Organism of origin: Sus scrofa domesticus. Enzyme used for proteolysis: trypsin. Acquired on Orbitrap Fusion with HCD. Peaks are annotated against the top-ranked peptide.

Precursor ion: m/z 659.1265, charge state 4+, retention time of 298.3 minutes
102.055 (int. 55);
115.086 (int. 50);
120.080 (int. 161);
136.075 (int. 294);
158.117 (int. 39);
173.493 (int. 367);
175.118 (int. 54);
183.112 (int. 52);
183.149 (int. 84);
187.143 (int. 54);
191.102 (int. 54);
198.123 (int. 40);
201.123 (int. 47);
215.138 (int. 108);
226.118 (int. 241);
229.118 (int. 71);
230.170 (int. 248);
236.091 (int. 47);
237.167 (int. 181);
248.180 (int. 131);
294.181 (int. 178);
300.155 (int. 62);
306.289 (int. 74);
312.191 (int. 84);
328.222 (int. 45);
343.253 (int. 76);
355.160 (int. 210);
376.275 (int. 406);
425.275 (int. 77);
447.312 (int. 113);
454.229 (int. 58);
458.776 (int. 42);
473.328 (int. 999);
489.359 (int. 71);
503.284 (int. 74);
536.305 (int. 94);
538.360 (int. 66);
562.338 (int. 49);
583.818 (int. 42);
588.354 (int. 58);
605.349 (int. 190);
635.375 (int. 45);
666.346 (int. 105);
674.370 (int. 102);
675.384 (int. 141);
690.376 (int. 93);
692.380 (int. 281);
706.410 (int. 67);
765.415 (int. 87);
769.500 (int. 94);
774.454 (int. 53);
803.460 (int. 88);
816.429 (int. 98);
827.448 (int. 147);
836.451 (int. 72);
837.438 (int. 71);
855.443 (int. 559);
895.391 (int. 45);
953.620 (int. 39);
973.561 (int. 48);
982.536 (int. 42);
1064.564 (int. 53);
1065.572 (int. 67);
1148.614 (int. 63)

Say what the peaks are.
102.06 imm(E), 120.08 imm(F), 136.08 imm(Y), 187.14 int IT-28, 198.12 int PQ-28, 201.12 int EV-28, 215.14 int IT, 226.12 int PQ, 229.12 int EV, 230.17 intact tag, 237.17 y2^2, 294.18 int PIT-18, 312.19 int PIT, 328.22 int ITL, 343.25 b1, 355.16 int PQE, 376.28 y1, 425.28 int PITL, 454.23 int PQEV, 473.33 y2, 538.36 int PITLI, 588.35 y3, 605.35 b3, 674.37 b4-18, 675.38 y4, 692.38 b4, 774.45 y5, 827.45 a5, 837.44 b5-18, 855.44 b5, 1065.57 b7, 1148.61 b8-18

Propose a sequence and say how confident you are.
[TMT6plex]-LFDSYPITLIIPQEVSDPK[TMT6plex] 99%

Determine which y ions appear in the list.
y1, y2, y3, y4 and y5.

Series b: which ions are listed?
b1, b3, b4, b5 and b7.

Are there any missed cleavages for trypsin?
No site was missed.